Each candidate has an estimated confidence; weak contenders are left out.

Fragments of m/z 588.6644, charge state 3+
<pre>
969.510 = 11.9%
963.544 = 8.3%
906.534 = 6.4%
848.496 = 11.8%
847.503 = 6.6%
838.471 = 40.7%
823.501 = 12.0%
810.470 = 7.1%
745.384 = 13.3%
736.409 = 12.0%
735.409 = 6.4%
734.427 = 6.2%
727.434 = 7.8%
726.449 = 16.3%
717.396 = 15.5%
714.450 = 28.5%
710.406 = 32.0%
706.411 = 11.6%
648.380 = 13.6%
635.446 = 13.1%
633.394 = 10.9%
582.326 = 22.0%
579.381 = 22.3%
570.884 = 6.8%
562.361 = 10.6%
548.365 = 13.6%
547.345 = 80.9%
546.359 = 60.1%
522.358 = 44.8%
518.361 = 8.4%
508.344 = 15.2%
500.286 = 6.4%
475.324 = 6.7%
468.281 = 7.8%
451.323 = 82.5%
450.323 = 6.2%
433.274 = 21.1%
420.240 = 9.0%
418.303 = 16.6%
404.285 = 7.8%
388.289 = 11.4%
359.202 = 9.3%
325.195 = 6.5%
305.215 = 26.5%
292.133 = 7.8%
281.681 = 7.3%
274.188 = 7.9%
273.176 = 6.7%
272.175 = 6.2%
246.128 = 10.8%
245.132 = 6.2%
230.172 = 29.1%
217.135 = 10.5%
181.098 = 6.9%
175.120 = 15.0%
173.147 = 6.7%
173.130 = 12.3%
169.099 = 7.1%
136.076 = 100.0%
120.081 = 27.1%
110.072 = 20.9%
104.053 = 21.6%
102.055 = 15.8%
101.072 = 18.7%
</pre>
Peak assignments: 101.072 immonium Q | 102.055 immonium E | 104.053 immonium M | 136.076 immonium Y | 305.215 tag ion | 418.303 b1 | 451.323 y1 | 522.358 y2 | 547.345 b2 | 635.446 y3 | 710.406 b3 | 810.470 a4 | 838.471 b4 | 969.510 b5
Possible peptides:
  (+304.21)-LEYQMC(+57.02)LAK(+304.21) [99%]
PTMs: a TMTpro tag on the N-terminus, carbamidomethylation on C6 and a TMTpro tag on K9
Chemical formula: C66[13C]14H132N14[15N]4O21S2
Theoretical neutral mass: 1762.9607 Da
Precursor mass error: +6.0 ppm
Matched intensity: 45%
Backbone bonds with an ion: 8 of 8
Organism: Mus musculus
Precursor neutral mass: 1762.971 Da
Residues whose order the peaks leave open: none

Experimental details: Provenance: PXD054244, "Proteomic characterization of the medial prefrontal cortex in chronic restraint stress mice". The origin of the sample is Mus musculus. The proteins had been digested by trypsin. Which instrument? Orbitrap Fusion Lumos.